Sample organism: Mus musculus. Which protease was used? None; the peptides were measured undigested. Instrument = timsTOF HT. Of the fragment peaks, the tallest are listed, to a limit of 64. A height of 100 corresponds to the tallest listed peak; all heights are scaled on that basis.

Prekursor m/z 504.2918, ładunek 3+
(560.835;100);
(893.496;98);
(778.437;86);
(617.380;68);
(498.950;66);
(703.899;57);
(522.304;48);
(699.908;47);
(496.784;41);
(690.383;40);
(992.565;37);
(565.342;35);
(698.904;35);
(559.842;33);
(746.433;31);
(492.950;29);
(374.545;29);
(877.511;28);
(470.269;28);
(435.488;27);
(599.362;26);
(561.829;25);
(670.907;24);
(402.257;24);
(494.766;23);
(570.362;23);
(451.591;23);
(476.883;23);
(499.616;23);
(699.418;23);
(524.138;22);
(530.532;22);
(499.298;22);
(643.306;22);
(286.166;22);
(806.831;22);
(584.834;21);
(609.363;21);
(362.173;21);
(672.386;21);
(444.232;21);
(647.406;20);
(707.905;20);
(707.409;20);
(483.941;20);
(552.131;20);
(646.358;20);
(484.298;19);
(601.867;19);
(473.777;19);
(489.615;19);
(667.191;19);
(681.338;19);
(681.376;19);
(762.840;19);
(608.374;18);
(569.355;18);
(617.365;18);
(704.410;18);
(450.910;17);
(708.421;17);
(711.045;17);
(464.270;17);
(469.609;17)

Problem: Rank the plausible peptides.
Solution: NYLKVFFQRAKP, 99%

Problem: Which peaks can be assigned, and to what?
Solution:
mz,ion
484.298,QRAK internal
496.784,y8++
522.304,KVFF internal
560.835,y9++
599.362,y5
617.380,y10++
690.383,y11-NH3++
698.904,y11++
746.433,y6
893.496,y7
992.565,y8

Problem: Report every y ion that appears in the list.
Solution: y5, y6, y7, y8, y9, y10 and y11.

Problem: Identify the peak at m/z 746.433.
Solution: The peak at m/z 746.433 is assigned to y6, which represents the last 6 residues (FQRAKP), charge 1+.